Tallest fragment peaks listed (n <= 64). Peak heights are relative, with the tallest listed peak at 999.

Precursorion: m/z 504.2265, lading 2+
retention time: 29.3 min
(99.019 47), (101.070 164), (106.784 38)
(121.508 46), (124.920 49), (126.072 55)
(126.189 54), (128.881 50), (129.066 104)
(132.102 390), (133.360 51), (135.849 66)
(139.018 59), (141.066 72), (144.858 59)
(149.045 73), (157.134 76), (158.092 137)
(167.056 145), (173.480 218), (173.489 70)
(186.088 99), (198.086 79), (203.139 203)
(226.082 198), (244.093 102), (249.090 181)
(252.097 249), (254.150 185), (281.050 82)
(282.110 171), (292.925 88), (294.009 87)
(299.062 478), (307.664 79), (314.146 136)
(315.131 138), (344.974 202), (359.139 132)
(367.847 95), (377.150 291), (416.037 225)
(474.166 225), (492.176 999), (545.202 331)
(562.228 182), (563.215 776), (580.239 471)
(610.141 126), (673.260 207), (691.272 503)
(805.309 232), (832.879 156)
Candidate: M(+15.99)TQDAQNAL
Conf.: very strong
Not ruled out: none
Modifications: oxidation on M1; Monoisotopic mass: 1006.4390 Da; Precursor error: -0.5 ppm; Explained intensity: 54%; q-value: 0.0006; Source protein: Replication factor C subunit 5 (RFC5, P40937); Species: Homo sapiens; Order taken from the database: M1-T2
Peak identities: 132.10 is y1+, 203.14 is y2+, 249.09 is b2+, 377.15 is b3+, 492.18 is b4+, 563.22 is b5+, 691.27 is b6+, 805.31 is b7+, 359.14 is b3-H2O+, 474.17 is b4-H2O+, 545.20 is b5-H2O+, 673.26 is b6-H2O+, 158.09 is internal NA-CO, 186.09 is internal NA, 244.09 is internal QD, 314.15 is internal AQN, 315.13 is internal QDA, 101.07 is Q immonium

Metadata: Derived from Homo sapiens. Conditions of this sample: run type: fraction series; strain: SK-N-MC expressing HLA-A*02:01; material: cells; health: Ewing sarcoma; treatment: untreated; extract: HLA class I peptides (bb7.2 immunoprecipitation); fraction: 10. No protease was added before measurement. Spectra were acquired on Orbitrap Fusion.